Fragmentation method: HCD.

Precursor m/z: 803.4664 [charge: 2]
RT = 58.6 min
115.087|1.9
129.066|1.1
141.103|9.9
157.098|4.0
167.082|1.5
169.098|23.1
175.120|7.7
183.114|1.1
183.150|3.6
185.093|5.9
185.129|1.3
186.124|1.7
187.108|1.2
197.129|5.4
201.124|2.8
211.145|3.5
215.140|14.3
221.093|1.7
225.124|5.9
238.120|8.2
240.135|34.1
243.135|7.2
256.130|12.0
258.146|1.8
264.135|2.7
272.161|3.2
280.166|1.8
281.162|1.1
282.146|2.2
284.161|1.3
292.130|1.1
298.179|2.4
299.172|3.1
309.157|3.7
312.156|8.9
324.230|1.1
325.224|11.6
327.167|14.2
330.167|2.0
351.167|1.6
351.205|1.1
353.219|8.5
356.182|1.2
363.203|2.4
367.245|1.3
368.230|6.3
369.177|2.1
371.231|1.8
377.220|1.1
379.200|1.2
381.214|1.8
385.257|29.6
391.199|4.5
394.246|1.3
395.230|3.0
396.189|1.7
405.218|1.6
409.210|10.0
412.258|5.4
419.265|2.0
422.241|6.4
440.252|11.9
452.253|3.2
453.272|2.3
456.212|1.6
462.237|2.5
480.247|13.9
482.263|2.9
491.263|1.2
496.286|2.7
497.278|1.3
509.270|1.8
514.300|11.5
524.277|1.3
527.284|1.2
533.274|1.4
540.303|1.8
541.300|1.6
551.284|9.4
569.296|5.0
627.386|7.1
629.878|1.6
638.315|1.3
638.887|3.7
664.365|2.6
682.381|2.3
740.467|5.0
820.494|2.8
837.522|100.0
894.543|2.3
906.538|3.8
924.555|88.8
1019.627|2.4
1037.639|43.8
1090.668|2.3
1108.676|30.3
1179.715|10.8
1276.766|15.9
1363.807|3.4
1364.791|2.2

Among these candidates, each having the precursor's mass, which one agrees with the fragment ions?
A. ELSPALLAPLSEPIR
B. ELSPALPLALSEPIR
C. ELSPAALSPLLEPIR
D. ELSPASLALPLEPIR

C

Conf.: 99%
Peak labels:
175.120,y1
385.257,y3
514.300,y4
627.386,y5
740.467,y6
837.522,y7
419.265,y7^2+
924.555,y8
1037.639,y9
1108.676,y10
1179.715,y11
1276.766,y12
638.887,y12^2+
1363.807,y13
243.135,b2
330.167,b3
569.296,b6
682.381,b7
367.245,y3-18
368.230,y3-17
496.286,y4-18
497.278,y4-17
820.494,y7-17
906.538,y8-18
1019.627,y9-18
1090.668,y10-18
629.878,y12-18^2+
225.124,b2-18
312.156,b3-18
409.210,b4-18
480.247,b5-18
551.284,b6-18
664.365,b7-18
215.140,a2
541.300,a6
141.103,int(PA-28)
157.098,int(SP-28)
167.082,int(SP-18)
169.098,int(PA)
183.114,int(LS-18)
183.150,int(PL-28)
185.093,int(SP)
185.129,int(AL)
201.124,int(LS)
211.145,int(PL)
238.120,int(SPA-18)
240.135,int(PAA)
256.130,int(SPA)
272.161,int(ALS)
280.166,int(LSP-18)
298.179,int(LSP)
324.230,int(PLL)
327.167,int(SPAA)
353.219,int(PAAL)
440.252,int(PAALS)
453.272,int(PLLE)